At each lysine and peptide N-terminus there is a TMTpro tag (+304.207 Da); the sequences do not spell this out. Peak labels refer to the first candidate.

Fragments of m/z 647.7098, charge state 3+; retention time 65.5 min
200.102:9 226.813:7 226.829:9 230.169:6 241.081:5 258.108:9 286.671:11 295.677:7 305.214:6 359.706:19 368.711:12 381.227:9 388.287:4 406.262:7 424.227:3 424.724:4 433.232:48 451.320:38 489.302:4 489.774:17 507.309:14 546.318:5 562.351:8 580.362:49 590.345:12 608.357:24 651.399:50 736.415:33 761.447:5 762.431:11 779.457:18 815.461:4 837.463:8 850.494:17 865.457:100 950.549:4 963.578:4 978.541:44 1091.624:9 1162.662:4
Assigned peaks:
| m/z | ion |
|---|---|
| 865.457 | b5 |
| 651.399 | y3 |
| 580.362 | y2 |
| 978.541 | b6 |
| 451.320 | y1 |
| 736.415 | b4 |
| 608.357 | b3 |
| 779.457 | y4 |
| 850.494 | y5 |
| 507.309 | b2 |
| 590.345 | b3-H2O |
| 762.431 | y4-NH3 |
| 1091.624 | b7 |
| 381.227 | y4-H2O++ |
| 258.108 | int QE |
| 200.102 | int AQ |
| 562.351 | y2-H2O |
| 837.463 | a5 |
| 406.262 | b1 |
| 305.214 | intact tag |
| 761.447 | y4-H2O |
| 1162.662 | b8 |
| 489.302 | b2-H2O |
| 950.549 | a6 |
| 963.578 | y6 |
Possible peptides:
  TTTQELLAQAEK | very strong
Modifications: only the fixed ones
Molecular formula: C72[13C]14H147N17[15N]4O28
Calculated mass: 1940.1076 Da
Precursor error: +0.0 ppm
Cleavages seen: 11 of 11
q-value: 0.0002
Neutral mass: 1940.108 Da
Residues the ladder does not order: none

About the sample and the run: The peptides result from digestion with trypsin. Instrument = Orbitrap Fusion Lumos.